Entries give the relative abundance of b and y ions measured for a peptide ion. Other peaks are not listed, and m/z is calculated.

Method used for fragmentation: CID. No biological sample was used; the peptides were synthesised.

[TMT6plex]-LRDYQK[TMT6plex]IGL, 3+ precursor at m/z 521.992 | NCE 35
189.12 78 y2
250.18 125 b2 2+
302.21 31 y3
307.69 999 b3 2+
330.24 31 y4 2+
343.25 78 b1
389.23 62 b4 2+
453.26 94 b5 2+
499.36 47 b2
611.36 203 y8 2+
614.38 234 b3
631.88 172 b6 2+
659.47 250 y4
688.43 109 b7 2+
716.94 109 b8 2+
777.45 47 b4
787.52 47 y5
905.50 62 b5
950.59 312 y6
1065.61 31 y7

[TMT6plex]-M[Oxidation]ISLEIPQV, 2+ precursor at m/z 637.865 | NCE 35
343.20 609 y3
456.28 50 y4
690.41 10 b4
819.45 60 b5
932.53 999 b6

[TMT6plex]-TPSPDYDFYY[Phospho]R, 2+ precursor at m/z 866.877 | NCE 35
331.22 260 b1
418.15 30 y2
428.27 20 b2
515.30 140 b3
561.20 20 y7 2+
581.21 50 y3
609.73 20 y8 2+
612.36 30 b4
701.77 30 y10 2+
727.38 619 b5
728.28 999 y4
843.31 110 y5
890.45 60 b6
1005.47 599 b7
1006.37 869 y6
1121.40 50 y7
1152.54 90 b8
1218.45 240 y8
1305.48 130 y9
1315.60 60 b9
1402.54 569 y10
1558.63 80 b10

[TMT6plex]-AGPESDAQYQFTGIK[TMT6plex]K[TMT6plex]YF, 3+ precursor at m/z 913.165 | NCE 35
301.21 73 b1
358.23 73 b2
522.34 62 y4 2+
578.88 42 y5 2+
584.32 219 b4
607.39 114 y6 2+
657.91 229 y7 2+
671.36 62 b5
686.41 198 y3
731.45 135 y8 2+
786.38 812 b6
795.48 104 y9 2+
857.42 187 b7
877.01 260 y10 2+
941.04 31 y11 2+
976.56 999 y12 2+
985.48 416 b8
1026.54 166 b15 2+
1034.07 73 y13 2+
1043.67 291 y4
1077.59 312 y14 2+
1142.11 42 y15 2+
1148.54 166 b9
1156.75 83 y5
1190.63 239 y16 2+
1205.17 10 b16 2+
1213.77 323 y6
1219.14 479 y17 2+
1276.60 146 b10
1314.82 219 y7
1423.67 52 b11
1461.89 135 y8
1524.72 42 b12
1581.74 21 b13
1589.95 52 y9
1694.82 31 b14
1753.01 31 y10

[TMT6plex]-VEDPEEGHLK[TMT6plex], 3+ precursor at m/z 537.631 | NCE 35
313.71 80 y3 2+
342.22 60 y4 2+
376.28 170 y1
406.75 80 y5 2+
471.27 10 y6 2+
489.36 180 y2
519.79 999 y7 2+
561.77 160 b8 2+
573.31 490 b3
577.31 30 y8 2+
618.31 110 b9 2+
626.42 20 y3
683.44 20 y4
799.40 60 b5
928.45 30 b6
985.47 40 b7

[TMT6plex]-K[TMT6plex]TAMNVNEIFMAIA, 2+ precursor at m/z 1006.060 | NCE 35
609.36 143 b7 2+
673.88 428 b8 2+
730.42 619 b9 2+
803.96 999 b10 2+
869.48 904 b11 2+
890.55 95 b4
961.54 999 b13 2+
1103.66 95 b6
1346.75 48 b8
1459.83 95 b9

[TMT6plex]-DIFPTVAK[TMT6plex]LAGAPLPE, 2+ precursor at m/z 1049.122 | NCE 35
345.20 190 b1
455.25 20 y4
458.28 70 b2
605.35 80 b3
665.91 60 b8 2+
702.40 10 b4
722.45 90 b9 2+
757.97 170 b10 2+
786.48 240 b11 2+
803.45 20 b5
820.48 20 y14 2+
822.00 779 b12 2+
870.53 170 b13 2+
902.52 120 b6
927.07 999 b14 2+
973.56 40 b7
975.60 70 b15 2+
1124.69 30 y9
1195.72 40 y10
1294.79 10 y11
1330.81 40 b8
1395.84 20 y12
1443.90 30 b9
1492.89 90 y13
1514.93 40 b10
1571.96 30 b11
1639.96 50 y14
1642.99 120 b12
1753.05 140 y15

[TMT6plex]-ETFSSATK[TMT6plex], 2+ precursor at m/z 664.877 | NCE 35
318.20 10 y4 2+
359.21 709 b1
361.72 20 y5 2+
376.28 400 y1
435.25 10 y6 2+
460.26 420 b2
477.32 430 y2
485.77 70 y7 2+
548.36 320 y3
607.33 400 b3
635.39 559 y4
694.36 300 b4
722.42 789 y5
781.39 240 b5
852.43 260 b6
869.49 539 y6
953.48 250 b7
970.54 999 y7

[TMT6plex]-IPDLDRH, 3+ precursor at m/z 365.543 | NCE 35
156.08 140 y1
214.11 20 y3 2+
270.65 999 y4 2+
312.18 70 y2
328.16 20 y5 2+
343.25 210 b1
376.69 20 y6 2+
427.20 330 y3
470.28 310 b6 2+
540.29 90 y4
555.33 699 b3
655.32 30 y5
668.42 20 b4
783.45 30 b5

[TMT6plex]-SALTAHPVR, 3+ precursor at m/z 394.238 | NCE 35
175.12 100 y1
186.12 20 y3 2+
254.65 270 y4 2+
274.19 20 y2
290.17 50 y5 2+
317.20 10 b1
340.70 40 y6 2+
371.24 999 y3
397.24 30 y7 2+
405.74 380 b6 2+
501.32 130 b3
503.80 20 b8 2+
508.30 230 y4
579.34 70 y5
602.37 140 b4
673.41 539 b5
680.38 20 y6